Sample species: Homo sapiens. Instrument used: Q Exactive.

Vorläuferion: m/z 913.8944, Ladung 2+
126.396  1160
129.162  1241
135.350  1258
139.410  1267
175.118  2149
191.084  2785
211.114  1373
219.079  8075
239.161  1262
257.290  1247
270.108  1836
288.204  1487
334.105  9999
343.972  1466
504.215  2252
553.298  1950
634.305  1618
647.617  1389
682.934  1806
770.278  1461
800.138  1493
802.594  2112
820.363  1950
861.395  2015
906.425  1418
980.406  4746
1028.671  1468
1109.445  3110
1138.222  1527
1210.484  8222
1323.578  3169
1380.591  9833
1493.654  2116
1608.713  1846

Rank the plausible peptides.
1. M(ox)ADLGLTEC(cam)C(cam)GNSNLR (prob. 99%)

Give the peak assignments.
175.118 (y1+), 288.204 (y2+), 820.363 (y7+), 980.406 (y8+), 1109.445 (y9+), 1210.484 (y10+), 1323.578 (y11+), 1380.591 (y12+), 1493.654 (y13+), 1608.713 (y14+), 219.079 (b2+), 334.105 (b3+), 504.215 (b5+), 270.108 (b3-CH4SO+), 553.298 (b6-CH4SO+), 191.084 (a2+)